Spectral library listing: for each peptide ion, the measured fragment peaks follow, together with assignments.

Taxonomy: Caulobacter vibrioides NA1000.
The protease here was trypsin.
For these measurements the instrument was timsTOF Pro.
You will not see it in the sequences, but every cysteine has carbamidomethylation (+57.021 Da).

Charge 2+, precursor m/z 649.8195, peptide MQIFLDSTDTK
(224.1365, 19) (226.0499, 19)
(230.1499, 28)(y2-18) (232.1017, 21)
(233.1638, 38)(internal IF-28) (243.0781, 104)(b2-17)
(248.1595, 63)(y2) (260.1060, 561)(b2)
(261.1595, 37)(internal IF) (286.1029, 49)(internal DST-18)
(304.1122, 47)(internal DST) (345.1748, 18)(y3-18)
(356.1636, 27)(b3-17) (362.1519, 16)
(363.1873, 31)(y3) (364.1960, 39)
(372.1917, 31) (373.1921, 221)(b3)
(374.2404, 34) (375.1855, 81)
(389.2120, 22) (401.1313, 55)
(405.1619, 18)(internal STDT) (445.2195, 32)
(464.2094, 18) (464.2351, 135)(y4)
(475.2346, 28) (485.2726, 41)
(492.2588, 44) (503.2302, 19)(b4-17)
(514.2161, 20) (520.2012, 23)
(520.2590, 107)(b4) (532.2250, 24)
(533.2593, 36)(y5-18) (551.2669, 320)(y5)
(615.2597, 18) (625.8143, 22)
(632.2978, 42) (633.2731, 28)
(641.3076, 76)(prec-17^2+) (643.2731, 27)
(662.2877, 27) (666.2935, 653)(y6)
(679.2951, 82) (714.3129, 18)
(731.3607, 16) (743.3598, 16)
(761.3710, 42)(y7-18) (779.3787, 572)(y7)
(780.3448, 31) (792.3757, 34)
(902.4266, 18) (908.4432, 18)(y8-18)
(909.4297, 33) (925.4346, 21)
(926.4487, 1000)(y8) (930.4657, 20)
(1021.5225, 19)(y9-18) (1022.5239, 29)
(1039.5322, 908)(y9) (1149.5809, 222)(y10-18)
(1150.5630, 48)(y10-17) (1167.5898, 74)(y10)
Posterior probability: 99%

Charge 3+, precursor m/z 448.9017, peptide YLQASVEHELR
(224.1350, 47) (225.1229, 70)
(227.5859, 44) (251.1062, 62)
(252.1680, 56) (280.1653, 52)
(288.1942, 81) (288.2039, 116)(y2)
(296.1630, 71) (305.1612, 236)
(316.1659, 114) (322.1873, 970)
(340.1416, 50) (340.1533, 54)
(341.1519, 86) (341.1806, 52)
(342.1784, 79)(y5^2+) (394.6966, 54)
(396.1525, 43)(internal EHE) (399.2368, 64)(y3-18)
(412.1642, 43) (417.2444, 148)(y3)
(425.7156, 55) (426.2255, 85)(y7-18^2+)
(437.2138, 291) (439.1848, 44)
(455.1775, 94) (455.1892, 65)
(470.7479, 97)(y8^2+) (471.2432, 83)
(471.3280, 109) (508.2514, 54)
(508.2962, 43) (511.2166, 46)
(526.2822, 66) (526.7420, 47)
(526.7766, 58) (535.2328, 100)
(538.2635, 81) (552.2417, 1000)
(554.3073, 624)(y4) (562.2261, 80)
(568.1793, 44) (585.3353, 129)
(637.3313, 430) (648.3102, 69)
(656.3723, 352) (665.3279, 306)(y5-18)
(675.3069, 62) (682.3653, 46)
(683.3468, 493)(y5) (691.3052, 60)
(692.3345, 63) (695.3413, 56)
(732.3342, 46) (745.4475, 88)
(748.3707, 137) (776.3566, 717)
(782.4145, 183)(y6) (869.4461, 262)(y7)
(923.4600, 50)(y8-17) (940.4761, 101)(y8)
(942.4894, 57) (1050.5093, 369)
Posterior probability: 99%

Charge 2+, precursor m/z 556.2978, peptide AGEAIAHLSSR
(241.0994, 12) (258.1076, 205)(b3)
(262.1494, 12)(y2) (268.1611, 13)
(270.1434, 14) (283.1367, 21)
(301.1355, 12) (301.1460, 19)
(301.1539, 21) (322.1893, 34)(internal IAH)
(326.1678, 13) (329.1367, 98)
(329.1453, 184)(b4) (343.2005, 27)
(349.1823, 158)(y3) (366.1859, 21)
(367.1953, 12) (371.1956, 33)
(383.2292, 11) (392.2252, 77)(y7^2+)
(396.2258, 11) (397.2060, 48)
(400.1836, 35) (414.2319, 43)(a5)
(442.2291, 65)(b5) (462.2665, 301)(y4)
(463.1805, 15) (482.3083, 18)
(483.2490, 18) (483.2665, 23)(y9-18^2+)
(485.2692, 36)(a6) (495.2589, 13)(b6-18)
(506.3142, 11) (511.7740, 16)(y10-18^2+)
(513.2663, 36)(b6) (547.2931, 51)(prec-18^2+)
(579.2886, 32) (580.3237, 12)
(581.3010, 78) (599.3260, 601)(y5)
(599.3582, 14) (600.3510, 13)
(604.3173, 16) (609.3227, 17)
(622.3247, 38) (650.3281, 93)(b7)
(653.3371, 37)(y6-17) (670.3627, 1000)(y6)
(672.3885, 11) (680.3473, 11)
(735.4145, 16)(a8) (763.4112, 26)(b8)
(766.4163, 15)(y7-17) (783.4479, 171)(y7)
(783.4521, 55) (837.4676, 14)
(854.4873, 293)(y8) (889.3339, 10)
(966.5146, 28) (983.5235, 129)(y9)
(1040.5488, 190)(y10) (1040.5547, 10)
(1076.5581, 17) (1111.5878, 702)(prec)
Posterior probability: 99%

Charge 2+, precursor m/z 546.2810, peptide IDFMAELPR
(203.1181, 64) (251.1206, 176)(internal FM-28)
(255.1443, 97)(y2-17) (272.1539, 76)
(279.1157, 97)(internal FM) (282.1851, 91)
(330.1804, 61) (332.1573, 155)
(342.1129, 86) (348.1911, 64)(a3)
(367.9518, 58) (369.5696, 70)
(376.1821, 174)(b3) (385.2552, 107)(y3)
(389.8102, 54) (393.2350, 68)
(414.1986, 64) (430.2366, 66)
(437.2151, 103) (452.7446, 62)
(455.2043, 71) (458.3044, 84)
(465.1815, 75)(internal DFMA) (465.2157, 64)
(479.2420, 74) (490.7785, 117)
(499.2662, 116) (500.2893, 95)
(504.3710, 70) (513.2654, 64)
(514.2997, 645)(y4) (537.7496, 91)
(559.7728, 93) (585.3367, 1000)(y5)
(587.3159, 55) (592.2865, 151)
(594.2209, 59) (615.3435, 120)
(633.3788, 66) (637.3345, 61)
(641.3347, 76) (642.3497, 58)
(646.3373, 57) (663.2983, 62)
(663.3693, 78) (674.3165, 64)
(697.3574, 100) (716.3712, 480)(y6)
(716.4130, 70) (722.3339, 54)
(727.3605, 58) (764.4050, 66)
(790.4418, 72) (810.3964, 50)
(832.4218, 68) (839.4821, 51)
(840.4229, 55) (863.4448, 675)(y7)
(868.4316, 50) (960.4615, 64)(y8-18)
(978.4849, 290)(y8) (980.4637, 122)
(982.4897, 67) (991.5095, 75)
Posterior probability: 99%

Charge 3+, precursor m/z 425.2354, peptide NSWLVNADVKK
(255.1511, 793) (275.2060, 302)(y2)
(276.4395, 524) (284.1064, 325)
(302.1972, 651) (310.6072, 230)
(311.1740, 524) (343.1389, 365)
(351.1761, 492) (358.1876, 357)
(397.1860, 635) (416.1927, 262)
(440.0840, 310) (449.1799, 389)
(484.2332, 460) (537.0925, 460)
(542.3313, 365)(y5-18) (557.2616, 365)
(560.3387, 317)(y5) (564.3494, 190)
(570.7440, 484) (571.3267, 270)(y10-18^2+)
(601.2908, 262) (625.3103, 214)
(636.1757, 182) (663.3571, 317)
(674.3741, 1000)(y6) (674.3932, 651)
(678.3607, 349) (687.3529, 452)
(756.4442, 294) (773.4536, 556)(y7)
(780.4030, 349) (872.7819, 206)
(878.4003, 302) (886.5339, 262)(y8)
Posterior probability: 99%